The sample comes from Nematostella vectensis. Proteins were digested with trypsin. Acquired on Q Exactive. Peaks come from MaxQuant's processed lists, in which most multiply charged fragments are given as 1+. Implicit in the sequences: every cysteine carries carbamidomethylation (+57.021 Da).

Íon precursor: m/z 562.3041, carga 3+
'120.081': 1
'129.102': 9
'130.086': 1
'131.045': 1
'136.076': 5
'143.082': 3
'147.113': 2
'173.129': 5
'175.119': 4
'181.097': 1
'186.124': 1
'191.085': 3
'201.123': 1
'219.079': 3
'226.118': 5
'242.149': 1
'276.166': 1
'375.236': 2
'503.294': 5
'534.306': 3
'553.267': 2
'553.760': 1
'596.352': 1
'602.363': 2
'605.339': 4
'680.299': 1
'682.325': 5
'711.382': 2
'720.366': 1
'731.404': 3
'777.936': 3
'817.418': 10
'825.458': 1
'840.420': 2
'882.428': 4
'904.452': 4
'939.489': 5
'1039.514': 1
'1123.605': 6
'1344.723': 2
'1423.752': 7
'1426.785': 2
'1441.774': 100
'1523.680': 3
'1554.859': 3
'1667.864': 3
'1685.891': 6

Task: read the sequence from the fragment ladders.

With m/z 562.3041 and charge 3+, the precursor has a neutral mass of 1683.890 Da.

y ladder (C-terminus first), start = water + proton (19.018):
y1 175.119: +156.101 = R
y2 276.166: +101.047 = T
y3 375.236: +99.070 = V
y4 503.294: +128.058 = Q
y5 602.363: +99.069 = V
y6 731.404: +129.041 = E
y ion 1344.723: +613.319 = residues left unassigned
y ion 1441.774: +97.051 = P
y ion 1554.859: +113.085 = L/I
Taking the last y ion from MH+ leaves 130.04 = S with the terminal +43.01

b fragments, read from the N-terminus, starting with one proton (1.007):
b1 131.045: +130.038 = S with the terminal +43.01
b ion 596.352: +465.307 = residues left unassigned

Across the two ladders, b 596.352 to the complement of y 1344.723: 255.17 = a gap that could be R + V
Across the two ladders, b 596.352 to the complement of y 731.404: 358.15 = residues left unassigned

What the steps support is [+43.0058]-SLP{255.17}{358.15}EVQVTR; they leave the rest open. L stands for leucine or isoleucine, which have the same mass.

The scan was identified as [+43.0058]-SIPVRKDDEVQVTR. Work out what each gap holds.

Gap 255.17 -> VR (255.170)
Gap 358.15 -> KDD (358.149)
The whole peptide comes to 1683.890 Da, against 1683.890 measured.

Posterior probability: 0.85
Peaks accounted for:
y1+ 175.119
y2+ 276.166
y3+ 375.236
y4+ 503.294
y5+ 602.363
y6+ 731.404
y11+ 1344.723
y12+ 1441.774
y13+ 1554.859
y13++ 777.936
b1+ 131.045
b5+ 596.352
y12-H2O+ 1423.752
b2-H2O+ 226.118
int VT-CO 173.129
int VT 201.123
int PVRKDD 711.382